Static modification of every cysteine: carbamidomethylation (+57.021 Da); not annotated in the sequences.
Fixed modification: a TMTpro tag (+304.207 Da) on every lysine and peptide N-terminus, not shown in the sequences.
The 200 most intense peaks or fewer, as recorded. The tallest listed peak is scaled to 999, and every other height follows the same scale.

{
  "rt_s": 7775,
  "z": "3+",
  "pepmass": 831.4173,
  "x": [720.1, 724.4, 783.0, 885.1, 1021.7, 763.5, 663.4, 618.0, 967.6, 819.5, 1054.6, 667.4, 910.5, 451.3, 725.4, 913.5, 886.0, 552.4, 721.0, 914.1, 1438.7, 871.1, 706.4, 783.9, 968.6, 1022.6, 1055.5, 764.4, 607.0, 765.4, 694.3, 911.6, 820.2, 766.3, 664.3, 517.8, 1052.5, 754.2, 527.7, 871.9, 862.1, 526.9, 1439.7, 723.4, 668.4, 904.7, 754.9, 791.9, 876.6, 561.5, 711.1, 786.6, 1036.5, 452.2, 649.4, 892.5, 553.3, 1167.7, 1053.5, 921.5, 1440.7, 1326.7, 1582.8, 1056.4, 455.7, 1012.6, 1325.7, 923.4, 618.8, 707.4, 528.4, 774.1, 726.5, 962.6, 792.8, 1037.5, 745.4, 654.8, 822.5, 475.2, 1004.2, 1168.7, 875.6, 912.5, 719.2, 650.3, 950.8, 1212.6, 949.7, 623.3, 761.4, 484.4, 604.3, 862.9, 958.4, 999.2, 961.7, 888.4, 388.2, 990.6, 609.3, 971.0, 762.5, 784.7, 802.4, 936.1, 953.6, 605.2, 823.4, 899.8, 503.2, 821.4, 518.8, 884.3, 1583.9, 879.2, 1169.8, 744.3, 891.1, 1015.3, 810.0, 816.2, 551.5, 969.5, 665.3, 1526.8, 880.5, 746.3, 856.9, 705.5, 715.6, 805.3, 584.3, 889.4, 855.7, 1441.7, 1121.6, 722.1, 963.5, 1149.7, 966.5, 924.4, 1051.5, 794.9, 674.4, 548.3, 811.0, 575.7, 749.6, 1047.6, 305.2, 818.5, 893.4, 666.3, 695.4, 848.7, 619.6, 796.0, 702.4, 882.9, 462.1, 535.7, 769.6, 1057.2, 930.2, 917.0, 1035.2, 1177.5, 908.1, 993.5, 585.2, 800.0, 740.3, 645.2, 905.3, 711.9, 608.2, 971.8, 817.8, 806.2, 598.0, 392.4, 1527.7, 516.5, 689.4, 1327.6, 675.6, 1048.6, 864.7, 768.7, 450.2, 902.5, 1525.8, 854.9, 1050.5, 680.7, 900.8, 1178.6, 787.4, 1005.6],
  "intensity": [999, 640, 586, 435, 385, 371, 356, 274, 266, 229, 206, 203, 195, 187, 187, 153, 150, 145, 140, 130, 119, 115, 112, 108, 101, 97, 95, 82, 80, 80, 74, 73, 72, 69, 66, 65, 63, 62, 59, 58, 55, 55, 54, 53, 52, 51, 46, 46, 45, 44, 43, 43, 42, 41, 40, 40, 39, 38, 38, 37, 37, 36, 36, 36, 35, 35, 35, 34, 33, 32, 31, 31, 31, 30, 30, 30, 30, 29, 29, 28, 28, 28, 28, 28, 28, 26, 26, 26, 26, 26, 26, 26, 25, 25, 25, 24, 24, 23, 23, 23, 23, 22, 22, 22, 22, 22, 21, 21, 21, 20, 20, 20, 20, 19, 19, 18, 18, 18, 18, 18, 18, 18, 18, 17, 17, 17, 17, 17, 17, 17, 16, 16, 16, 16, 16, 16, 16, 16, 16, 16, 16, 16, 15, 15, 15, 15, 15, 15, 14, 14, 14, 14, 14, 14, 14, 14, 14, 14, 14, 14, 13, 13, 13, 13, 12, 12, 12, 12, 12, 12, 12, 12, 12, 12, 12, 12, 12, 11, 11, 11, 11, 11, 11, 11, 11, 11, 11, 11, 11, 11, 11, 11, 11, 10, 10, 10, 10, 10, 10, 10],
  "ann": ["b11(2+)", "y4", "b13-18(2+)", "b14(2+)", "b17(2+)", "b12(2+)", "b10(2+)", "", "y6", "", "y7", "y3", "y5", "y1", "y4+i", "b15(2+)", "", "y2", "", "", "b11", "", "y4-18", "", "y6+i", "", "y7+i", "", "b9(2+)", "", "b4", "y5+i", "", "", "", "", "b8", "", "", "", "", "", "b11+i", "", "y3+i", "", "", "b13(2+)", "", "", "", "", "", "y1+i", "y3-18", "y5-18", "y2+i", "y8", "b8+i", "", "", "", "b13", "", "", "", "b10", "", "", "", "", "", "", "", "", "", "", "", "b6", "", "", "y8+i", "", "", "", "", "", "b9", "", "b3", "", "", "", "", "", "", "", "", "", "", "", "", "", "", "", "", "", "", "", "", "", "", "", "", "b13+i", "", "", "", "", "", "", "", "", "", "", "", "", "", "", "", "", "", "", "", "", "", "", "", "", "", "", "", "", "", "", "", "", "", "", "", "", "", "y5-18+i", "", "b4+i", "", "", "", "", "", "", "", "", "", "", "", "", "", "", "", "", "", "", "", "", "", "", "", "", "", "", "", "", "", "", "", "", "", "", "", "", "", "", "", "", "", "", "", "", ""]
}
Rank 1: SCAAAGTECLISGWGN(deam)TK, good, 95%
Modified residues: deamidation on N16; Chemical formula: C93[13C]14H172N24[15N]4O35S2; Monoisotopic mass: 2491.2332 Da; Backbone bonds with an ion: 13 of 17; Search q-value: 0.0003; Protein: Trypsin (P00761); Location: 116-133; Protein's organism: Sus scrofa; Measured neutral mass: 2491.230 Da; Stretches of unproven order: S1-A3, A5-G6, T7-E8

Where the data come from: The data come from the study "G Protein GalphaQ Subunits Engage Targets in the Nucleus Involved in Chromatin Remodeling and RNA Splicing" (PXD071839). Species of origin: Homo sapiens. Proteins were proteolysed with trypsin. Spectra were acquired by CID fragmentation; the instrument was Orbitrap Fusion. Fragments were measured at unit resolution, so match them within 0.5 m/z.